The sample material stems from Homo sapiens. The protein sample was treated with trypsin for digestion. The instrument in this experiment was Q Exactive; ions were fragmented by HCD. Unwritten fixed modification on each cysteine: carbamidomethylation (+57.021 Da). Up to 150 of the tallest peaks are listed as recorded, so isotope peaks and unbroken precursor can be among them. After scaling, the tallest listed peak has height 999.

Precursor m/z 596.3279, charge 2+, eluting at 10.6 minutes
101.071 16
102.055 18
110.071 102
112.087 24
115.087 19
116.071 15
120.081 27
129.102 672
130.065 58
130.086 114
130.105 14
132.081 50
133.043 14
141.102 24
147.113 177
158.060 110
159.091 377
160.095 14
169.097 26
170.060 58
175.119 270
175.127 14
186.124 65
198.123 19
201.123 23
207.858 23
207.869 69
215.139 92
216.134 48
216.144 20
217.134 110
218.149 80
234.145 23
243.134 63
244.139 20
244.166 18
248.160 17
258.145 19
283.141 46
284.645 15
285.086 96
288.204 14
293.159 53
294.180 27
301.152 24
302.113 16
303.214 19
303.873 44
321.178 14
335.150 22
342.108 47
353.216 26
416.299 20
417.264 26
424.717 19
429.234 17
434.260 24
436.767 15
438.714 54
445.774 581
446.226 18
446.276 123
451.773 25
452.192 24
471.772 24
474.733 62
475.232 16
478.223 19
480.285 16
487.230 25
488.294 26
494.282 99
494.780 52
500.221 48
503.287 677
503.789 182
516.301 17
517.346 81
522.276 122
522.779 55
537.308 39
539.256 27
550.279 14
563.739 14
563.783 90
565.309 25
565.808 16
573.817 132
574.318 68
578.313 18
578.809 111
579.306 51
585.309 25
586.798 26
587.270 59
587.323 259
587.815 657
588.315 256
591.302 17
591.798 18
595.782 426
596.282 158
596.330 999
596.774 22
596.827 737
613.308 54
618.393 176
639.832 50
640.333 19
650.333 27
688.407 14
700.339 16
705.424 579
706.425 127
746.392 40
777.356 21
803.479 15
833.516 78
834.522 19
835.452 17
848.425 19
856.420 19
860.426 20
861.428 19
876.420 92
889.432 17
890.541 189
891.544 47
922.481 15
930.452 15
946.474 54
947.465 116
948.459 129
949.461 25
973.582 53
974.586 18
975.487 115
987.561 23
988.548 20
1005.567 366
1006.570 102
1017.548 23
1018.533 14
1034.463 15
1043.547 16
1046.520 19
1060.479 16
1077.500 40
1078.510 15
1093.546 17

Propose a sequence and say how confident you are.
WDGKSTTIKR (confidence 99%)

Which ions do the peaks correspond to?
112.087,immonium R-NH3
159.091,immonium W
160.095,immonium W iso1
175.119,y1
186.124,internal GK
198.123,internal KS-H2O
215.139,internal TI
216.134,internal KS
216.144,internal TI iso1
301.152,internal DGK
302.113,b2
303.214,y2
353.216,y6++
416.299,y3
417.264,y7++
436.767,y8-H2O++
445.774,y8++
446.276,y8++ iso1
487.230,b4
494.282,y9-H2O++
494.780,y9-H2O++ iso1
503.287,y9++
503.789,y9++ iso1
517.346,y4
587.323,parent-H2O++
587.815,parent-NH3++
588.315,parent-NH3++ iso1
596.330,parent++
596.827,parent++ iso1
618.393,y5
705.424,y6
706.425,y6 iso1
833.516,y7
834.522,y7 iso1
890.541,y8
891.544,y8 iso1
987.561,y9-H2O
988.548,y9-NH3
1005.567,y9
1006.570,y9 iso1

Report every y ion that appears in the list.
y1, y2, y3, y4, y5, y6, y7, y8 and y9.

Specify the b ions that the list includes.
b2 and b4.

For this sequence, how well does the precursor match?
The mass error is +0.4 ppm, as the calculated m/z is 596.3277.